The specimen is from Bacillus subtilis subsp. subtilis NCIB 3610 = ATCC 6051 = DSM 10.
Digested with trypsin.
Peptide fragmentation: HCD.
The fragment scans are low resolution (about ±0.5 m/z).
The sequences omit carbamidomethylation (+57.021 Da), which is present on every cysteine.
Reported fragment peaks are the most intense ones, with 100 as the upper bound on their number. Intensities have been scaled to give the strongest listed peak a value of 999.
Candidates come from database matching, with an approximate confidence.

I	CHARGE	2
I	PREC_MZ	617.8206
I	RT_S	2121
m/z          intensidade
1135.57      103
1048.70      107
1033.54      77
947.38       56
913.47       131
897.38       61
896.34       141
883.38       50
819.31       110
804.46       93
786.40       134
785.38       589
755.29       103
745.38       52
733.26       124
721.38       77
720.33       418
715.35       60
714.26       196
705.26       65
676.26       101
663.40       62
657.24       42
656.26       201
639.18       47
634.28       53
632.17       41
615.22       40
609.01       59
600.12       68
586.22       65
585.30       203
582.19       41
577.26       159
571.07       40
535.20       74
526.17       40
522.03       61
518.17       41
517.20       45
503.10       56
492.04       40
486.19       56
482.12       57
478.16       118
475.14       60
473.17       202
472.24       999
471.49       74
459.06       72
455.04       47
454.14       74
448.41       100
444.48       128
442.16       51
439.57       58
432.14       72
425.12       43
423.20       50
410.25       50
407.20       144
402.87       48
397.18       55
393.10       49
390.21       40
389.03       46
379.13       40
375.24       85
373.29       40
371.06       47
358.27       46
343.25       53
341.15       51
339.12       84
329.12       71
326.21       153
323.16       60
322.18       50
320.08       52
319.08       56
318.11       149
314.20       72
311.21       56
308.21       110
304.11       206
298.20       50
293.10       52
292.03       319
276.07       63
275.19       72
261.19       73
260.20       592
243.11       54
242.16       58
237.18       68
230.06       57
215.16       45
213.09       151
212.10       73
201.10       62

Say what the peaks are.
260.20 [y2]; 375.24 [y3]; 472.24 [y4]; 585.30 [y5]; 714.26 [y6]; 785.38 [y7]; 913.47 [y8]; 322.18 [b3]; 242.16 [y2-H2O]; 896.34 [y8-NH3]; 448.41 [y8-H2O++]; 304.11 [b3-H2O]; 432.14 [b4-H2O]; 503.10 [b5-H2O]; 632.17 [b6-H2O]; 745.38 [b7-H2O]; 947.38 [a9]; 473.17 [y4 iso1]; 586.22 [y5 iso1]; 715.35 [y6 iso1]; 786.40 [y7 iso1]; 897.38 [y8-NH3 iso1]

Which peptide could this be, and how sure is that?
* GTYQAEIPDIK (prob. 99%)